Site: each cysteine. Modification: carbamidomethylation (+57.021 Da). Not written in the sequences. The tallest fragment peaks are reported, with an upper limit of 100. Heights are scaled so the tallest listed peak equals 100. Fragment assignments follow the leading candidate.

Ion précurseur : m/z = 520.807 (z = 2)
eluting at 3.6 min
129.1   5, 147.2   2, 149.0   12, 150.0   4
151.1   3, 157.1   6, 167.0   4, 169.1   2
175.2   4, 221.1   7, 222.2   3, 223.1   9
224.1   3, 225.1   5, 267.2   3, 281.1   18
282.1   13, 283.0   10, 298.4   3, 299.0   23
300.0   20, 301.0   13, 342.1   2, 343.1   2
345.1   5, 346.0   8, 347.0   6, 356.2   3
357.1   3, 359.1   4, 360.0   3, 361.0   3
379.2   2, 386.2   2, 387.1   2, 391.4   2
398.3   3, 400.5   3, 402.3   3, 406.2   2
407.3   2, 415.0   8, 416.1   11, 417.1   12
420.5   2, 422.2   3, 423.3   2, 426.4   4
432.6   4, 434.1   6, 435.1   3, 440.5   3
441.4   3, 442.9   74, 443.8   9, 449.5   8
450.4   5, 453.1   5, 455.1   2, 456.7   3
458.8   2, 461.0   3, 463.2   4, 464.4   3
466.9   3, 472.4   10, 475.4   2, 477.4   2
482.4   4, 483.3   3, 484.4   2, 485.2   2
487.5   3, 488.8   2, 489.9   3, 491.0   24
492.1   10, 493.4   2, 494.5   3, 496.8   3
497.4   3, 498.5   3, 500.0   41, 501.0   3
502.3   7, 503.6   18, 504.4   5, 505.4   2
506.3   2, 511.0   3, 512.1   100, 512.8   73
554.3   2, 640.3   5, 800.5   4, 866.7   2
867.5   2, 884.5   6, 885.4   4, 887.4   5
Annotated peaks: precursor-H2O^2+ (512.1); y8^2+ (442.9); y8 (884.5); a1 (129.1); y1 (175.2); y8 isotope (885.4)
Call: RSGARLQPR - about even

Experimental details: The sample was obtained from Homo sapiens. The digestion used trypsin. Spectrometer: Orbitrap Fusion Lumos. MS2 resolution: low (0.5 m/z tolerance).